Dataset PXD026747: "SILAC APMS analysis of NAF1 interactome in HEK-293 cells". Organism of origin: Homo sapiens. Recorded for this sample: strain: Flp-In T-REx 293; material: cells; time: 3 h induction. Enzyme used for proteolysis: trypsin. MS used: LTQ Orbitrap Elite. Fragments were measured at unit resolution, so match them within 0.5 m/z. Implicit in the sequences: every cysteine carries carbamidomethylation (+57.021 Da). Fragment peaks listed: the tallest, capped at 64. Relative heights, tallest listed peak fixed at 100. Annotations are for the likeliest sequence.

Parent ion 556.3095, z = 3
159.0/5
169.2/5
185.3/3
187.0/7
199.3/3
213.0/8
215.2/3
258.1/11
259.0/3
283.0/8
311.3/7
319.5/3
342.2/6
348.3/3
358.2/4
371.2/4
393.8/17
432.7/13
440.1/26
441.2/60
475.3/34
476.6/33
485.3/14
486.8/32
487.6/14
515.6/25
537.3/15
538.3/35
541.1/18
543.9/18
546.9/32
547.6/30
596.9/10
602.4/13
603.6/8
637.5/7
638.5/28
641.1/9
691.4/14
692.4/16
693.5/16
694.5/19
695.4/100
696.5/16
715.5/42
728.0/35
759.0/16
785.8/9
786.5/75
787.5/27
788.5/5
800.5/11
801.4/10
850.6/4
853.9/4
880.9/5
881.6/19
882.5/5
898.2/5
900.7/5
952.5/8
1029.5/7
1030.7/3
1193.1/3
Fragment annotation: 475.3 y4+; 638.5 y5+; 695.4 y6+; 348.3 y6++; 881.6 y7+; 441.2 y7++; 952.5 y8+; 476.6 y8++; 728.0 y12++; 342.2 b3+; 602.4 b5+; 715.5 b6+; 786.5 b7+; 393.8 b7++; 486.8 b8++; 1029.5 b9+; 515.6 b9++; 596.9 b10++; 759.0 b13++; 693.5 b12-H2O++; 185.3 a2+; 159.0 imm. W; 696.5 y6+ iso1; 787.5 b7+ iso1; 882.5 y7+ iso1
Top hit: IVEPYIAWGYPNLK[Label:2H(4)], near certain, 99%
PTMs: a SILAC label on K14
Calculated mass: 1665.9068 Da
Matched intensity: 60%
Protein's organism: Homo sapiens